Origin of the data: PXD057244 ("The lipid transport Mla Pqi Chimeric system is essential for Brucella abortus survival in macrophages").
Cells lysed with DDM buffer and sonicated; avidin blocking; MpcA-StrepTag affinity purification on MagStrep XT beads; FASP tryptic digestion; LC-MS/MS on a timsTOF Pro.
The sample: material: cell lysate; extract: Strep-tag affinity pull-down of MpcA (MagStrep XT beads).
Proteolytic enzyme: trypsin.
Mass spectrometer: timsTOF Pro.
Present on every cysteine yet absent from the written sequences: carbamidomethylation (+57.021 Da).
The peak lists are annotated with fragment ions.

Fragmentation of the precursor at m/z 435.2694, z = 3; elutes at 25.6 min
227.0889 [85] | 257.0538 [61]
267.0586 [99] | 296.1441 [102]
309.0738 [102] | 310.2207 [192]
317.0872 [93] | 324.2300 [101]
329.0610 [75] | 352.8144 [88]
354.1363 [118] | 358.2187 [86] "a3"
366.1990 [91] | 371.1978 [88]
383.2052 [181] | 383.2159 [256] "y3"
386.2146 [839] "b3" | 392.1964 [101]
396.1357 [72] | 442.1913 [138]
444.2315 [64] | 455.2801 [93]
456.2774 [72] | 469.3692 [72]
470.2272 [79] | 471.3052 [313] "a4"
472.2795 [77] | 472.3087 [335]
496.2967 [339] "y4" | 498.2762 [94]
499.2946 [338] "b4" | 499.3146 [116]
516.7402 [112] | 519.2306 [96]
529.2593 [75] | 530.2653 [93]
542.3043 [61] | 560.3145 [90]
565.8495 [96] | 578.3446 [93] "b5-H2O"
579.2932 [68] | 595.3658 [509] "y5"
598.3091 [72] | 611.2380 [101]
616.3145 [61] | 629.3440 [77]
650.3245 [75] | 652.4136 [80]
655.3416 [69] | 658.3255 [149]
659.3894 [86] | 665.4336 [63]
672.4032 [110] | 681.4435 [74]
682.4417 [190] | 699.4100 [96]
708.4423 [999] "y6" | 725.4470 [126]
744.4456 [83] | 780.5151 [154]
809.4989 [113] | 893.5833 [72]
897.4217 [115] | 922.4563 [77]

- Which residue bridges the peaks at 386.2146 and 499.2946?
  The distance between the peaks is 113.0800, which fits the residue mass of leucine or isoleucine (L/I), 113.0841.

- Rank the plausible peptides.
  {"RTQLPLVIHAR": "99%"}